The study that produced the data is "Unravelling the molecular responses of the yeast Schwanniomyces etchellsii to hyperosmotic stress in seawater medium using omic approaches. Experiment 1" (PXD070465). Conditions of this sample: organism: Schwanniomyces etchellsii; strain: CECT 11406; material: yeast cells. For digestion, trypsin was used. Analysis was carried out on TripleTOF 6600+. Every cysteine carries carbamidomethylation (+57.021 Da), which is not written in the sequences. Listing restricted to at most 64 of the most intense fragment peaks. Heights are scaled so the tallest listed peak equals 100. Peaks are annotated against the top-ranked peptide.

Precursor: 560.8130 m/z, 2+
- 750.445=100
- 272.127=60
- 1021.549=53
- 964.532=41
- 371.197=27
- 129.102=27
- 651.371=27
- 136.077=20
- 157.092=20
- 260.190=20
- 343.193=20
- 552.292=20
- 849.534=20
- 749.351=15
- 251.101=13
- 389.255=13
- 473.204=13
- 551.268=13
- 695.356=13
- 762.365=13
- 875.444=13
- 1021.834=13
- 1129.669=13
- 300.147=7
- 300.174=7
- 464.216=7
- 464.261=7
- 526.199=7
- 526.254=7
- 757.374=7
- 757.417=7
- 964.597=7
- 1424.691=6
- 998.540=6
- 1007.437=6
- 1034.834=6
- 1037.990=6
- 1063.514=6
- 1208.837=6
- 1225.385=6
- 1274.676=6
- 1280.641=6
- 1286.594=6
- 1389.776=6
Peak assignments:
750.45 y6
272.13 b3
1021.55 y9
964.53 y8
371.20 b4
129.10 a2
651.37 y5
136.08 immonium Y
552.29 y4
Top candidate: VGDVVVYEIK, 0.90
Modified residues: none
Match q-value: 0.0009
Order not fixed by the main ion series: Y7-K10